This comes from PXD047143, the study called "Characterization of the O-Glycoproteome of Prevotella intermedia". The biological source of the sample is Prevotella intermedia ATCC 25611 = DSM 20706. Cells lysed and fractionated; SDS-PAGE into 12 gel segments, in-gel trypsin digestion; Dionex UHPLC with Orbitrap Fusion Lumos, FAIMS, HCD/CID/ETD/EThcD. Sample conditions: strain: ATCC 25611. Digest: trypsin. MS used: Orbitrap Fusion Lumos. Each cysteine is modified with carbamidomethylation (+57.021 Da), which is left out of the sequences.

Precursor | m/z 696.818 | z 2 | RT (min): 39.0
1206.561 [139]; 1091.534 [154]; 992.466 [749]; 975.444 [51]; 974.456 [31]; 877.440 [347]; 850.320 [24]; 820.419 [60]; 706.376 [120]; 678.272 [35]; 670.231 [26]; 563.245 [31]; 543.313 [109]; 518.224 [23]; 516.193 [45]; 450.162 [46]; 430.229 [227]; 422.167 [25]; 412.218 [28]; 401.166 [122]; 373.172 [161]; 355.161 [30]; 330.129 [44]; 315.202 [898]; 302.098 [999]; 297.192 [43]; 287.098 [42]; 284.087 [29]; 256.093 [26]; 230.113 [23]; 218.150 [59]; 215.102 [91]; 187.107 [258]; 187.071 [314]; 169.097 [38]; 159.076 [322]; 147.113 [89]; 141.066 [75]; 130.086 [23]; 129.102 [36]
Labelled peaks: y1 147.113 | y2 218.150 | y3 315.202 | y4 430.229 | y5 543.313 | y6 706.376 | y7 820.419 | y8 877.440 | y9 992.466 | y10 1091.534 | y11 1206.561 | b2 187.071 | b3 302.098 | b4 401.166 | b5 516.193 | b8 850.320 | y1-H2O 129.102 | y1-NH3 130.086 | y3-H2O 297.192 | y4-H2O 412.218 | y9-H2O 974.456 | y9-NH3 975.444 | b3-H2O 284.087 | b7-NH3 670.231 | a2 159.076 | a4 373.172 | internal PA 169.097 | internal DV-CO 187.107 | internal DV 215.102 | internal DGN 287.098 | internal DVD 330.129 | internal DGNY 450.162
Top hit: N(deam)ADVDGNYLDPAK
Confidence: 0.98
Formula: C59H89N15O24
Calculated mass: 1391.6205 Da
Bonds covered: 11 of 12
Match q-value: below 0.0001
Residues the ladder does not order: N1-A2